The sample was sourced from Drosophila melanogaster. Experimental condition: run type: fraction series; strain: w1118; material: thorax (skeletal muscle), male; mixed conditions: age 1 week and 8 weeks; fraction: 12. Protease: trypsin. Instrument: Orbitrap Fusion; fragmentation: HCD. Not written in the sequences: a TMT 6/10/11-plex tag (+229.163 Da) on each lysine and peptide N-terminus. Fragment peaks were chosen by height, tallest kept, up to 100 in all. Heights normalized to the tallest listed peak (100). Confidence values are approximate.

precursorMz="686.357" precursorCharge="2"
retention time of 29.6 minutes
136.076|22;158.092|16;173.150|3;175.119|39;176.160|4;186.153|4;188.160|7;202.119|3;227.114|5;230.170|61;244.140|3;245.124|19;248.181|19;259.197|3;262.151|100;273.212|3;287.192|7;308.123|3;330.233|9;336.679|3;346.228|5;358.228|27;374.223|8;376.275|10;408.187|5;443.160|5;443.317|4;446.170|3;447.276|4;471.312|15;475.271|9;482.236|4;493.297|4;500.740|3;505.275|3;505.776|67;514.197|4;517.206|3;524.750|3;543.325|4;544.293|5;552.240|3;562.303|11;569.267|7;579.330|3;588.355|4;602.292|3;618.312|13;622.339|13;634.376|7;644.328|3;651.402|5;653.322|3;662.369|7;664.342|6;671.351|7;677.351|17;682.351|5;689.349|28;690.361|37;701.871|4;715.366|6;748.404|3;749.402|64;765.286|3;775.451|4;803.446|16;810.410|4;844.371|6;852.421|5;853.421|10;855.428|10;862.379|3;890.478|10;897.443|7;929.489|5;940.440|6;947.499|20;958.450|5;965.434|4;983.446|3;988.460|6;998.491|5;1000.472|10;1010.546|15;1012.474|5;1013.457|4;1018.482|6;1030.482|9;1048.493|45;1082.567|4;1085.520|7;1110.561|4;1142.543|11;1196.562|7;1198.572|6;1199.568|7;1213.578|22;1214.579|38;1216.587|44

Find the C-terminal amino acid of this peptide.
R = arginine.

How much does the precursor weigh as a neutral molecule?
1370.699 Da [(m/z − 1.00728) × 2].

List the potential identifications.
1. GSTSQLSGYSR, 99%

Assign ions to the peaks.
- 136.076: imm(Y)
- 158.092: y1-NH3+
- 175.119: y1+
- 230.170: whole tag
- 244.140: y2-H2O+
- 245.124: y2-NH3+
- 259.197: a1+
- 262.151: y2+
- 287.192: b1+
- 308.123: int SGY
- 346.228: a2+
- 374.223: b2+
- 408.187: y3-NH3+
- 447.276: a3+
- 475.271: b3+
- 482.236: y4+
- 544.293: b4-H2O+
- 552.240: y5-NH3+
- 562.303: b4+
- 569.267: y5+
- 662.369: a5+
- 664.342: y6-H2O+
- 677.351: precursor-H2O++
- 682.351: y6+
- 690.361: b5+
- 775.451: a6+
- 803.446: b6+
- 810.410: y7+
- 890.478: b7+
- 897.443: y8+
- 929.489: b8-H2O+
- 947.499: b8+
- 998.491: y9+
- 1082.567: a9+
- 1085.520: y10+
- 1110.561: b9+

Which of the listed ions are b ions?
b1, b2, b3, b4, b5, b6, b7, b8 and b9.